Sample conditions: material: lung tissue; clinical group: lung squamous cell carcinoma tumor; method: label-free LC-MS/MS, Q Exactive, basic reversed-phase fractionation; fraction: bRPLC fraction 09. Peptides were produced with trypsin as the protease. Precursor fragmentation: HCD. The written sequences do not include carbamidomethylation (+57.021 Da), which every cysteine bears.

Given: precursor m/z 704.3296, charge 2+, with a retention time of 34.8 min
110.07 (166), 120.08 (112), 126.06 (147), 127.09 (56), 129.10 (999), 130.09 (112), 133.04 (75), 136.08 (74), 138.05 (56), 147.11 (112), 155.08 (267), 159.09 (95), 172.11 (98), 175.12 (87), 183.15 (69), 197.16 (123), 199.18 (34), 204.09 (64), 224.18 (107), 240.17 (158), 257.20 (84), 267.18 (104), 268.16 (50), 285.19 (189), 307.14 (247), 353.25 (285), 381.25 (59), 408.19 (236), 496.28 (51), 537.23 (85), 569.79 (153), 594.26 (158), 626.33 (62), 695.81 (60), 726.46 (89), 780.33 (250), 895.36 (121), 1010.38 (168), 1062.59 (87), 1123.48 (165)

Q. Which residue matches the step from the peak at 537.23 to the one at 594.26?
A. The observed gap, 57.03, agrees with the residue mass of glycine (G), 57.02.

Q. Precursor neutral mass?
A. The m/z less the proton mass (1.00728), all multiplied by 2, is 1406.645 Da.

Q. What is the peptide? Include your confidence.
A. [+43.0058]-KILDDWGETCK (confident, 99%)

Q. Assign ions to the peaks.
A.
129.10 y_1-H2O
780.33 y_6
307.14 y_2
408.19 y_3
285.19 b_2
1010.38 y_8
1123.48 y_9
594.26 y_5
895.36 y_7
147.11 y_1
130.09 y_1-NH3
267.18 b_2-H2O
172.11 b_1
159.09 immonium W
537.23 y_4
257.20 a_2
133.04 immonium C(cam)
695.81 precursor-NH3++
381.25 b_3-NH3
496.28 b_4-NH3
268.16 b_2-NH3

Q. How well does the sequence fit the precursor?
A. From the calculated m/z, 704.3323, an error of -3.8 ppm follows.